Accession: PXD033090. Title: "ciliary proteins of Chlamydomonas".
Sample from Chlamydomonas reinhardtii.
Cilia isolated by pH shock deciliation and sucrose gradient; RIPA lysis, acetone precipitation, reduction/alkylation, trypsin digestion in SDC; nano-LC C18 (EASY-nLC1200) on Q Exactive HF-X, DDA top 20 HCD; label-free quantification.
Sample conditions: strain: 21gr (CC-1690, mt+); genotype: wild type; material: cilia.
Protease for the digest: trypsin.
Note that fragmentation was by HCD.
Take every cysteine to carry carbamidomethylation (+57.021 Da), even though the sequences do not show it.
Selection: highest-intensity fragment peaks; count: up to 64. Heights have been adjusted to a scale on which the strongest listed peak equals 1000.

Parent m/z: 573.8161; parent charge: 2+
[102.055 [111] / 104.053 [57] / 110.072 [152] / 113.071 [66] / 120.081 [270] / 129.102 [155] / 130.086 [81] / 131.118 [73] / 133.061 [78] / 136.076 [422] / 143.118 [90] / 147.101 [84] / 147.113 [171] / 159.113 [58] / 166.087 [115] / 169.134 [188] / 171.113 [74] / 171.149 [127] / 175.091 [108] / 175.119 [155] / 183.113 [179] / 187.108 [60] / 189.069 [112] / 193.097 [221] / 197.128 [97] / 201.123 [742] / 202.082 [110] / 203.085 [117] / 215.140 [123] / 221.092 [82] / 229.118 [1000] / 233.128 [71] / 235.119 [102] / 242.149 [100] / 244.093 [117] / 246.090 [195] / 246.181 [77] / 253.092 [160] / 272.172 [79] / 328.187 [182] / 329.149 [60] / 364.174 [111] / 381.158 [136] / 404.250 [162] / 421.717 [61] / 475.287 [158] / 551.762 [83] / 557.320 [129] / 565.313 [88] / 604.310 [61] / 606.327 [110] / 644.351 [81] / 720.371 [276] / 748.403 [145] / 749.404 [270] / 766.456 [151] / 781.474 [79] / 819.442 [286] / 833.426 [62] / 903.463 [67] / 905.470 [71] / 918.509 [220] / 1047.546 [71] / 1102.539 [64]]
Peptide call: VEVVNMAGTVK
Certainty: 99%
Mods: none | Elemental formula: C49H87N13O16S | Monoisotopic mass: 1145.6114 Da | Error: +5.4 ppm | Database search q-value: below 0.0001 | Precursor neutral mass: 1145.618 Da
Fragment matches:
ion	m/z
imm E	102.055
imm M	104.053
y1-H2O	129.102
y1-NH3	130.086
y1	147.113
a2	201.123
b2	229.118
y2	246.181
b3	328.187
y4	404.250
y5	475.287
y6	606.327
y7	720.371
y8	819.442
y9	918.509
y10	1047.546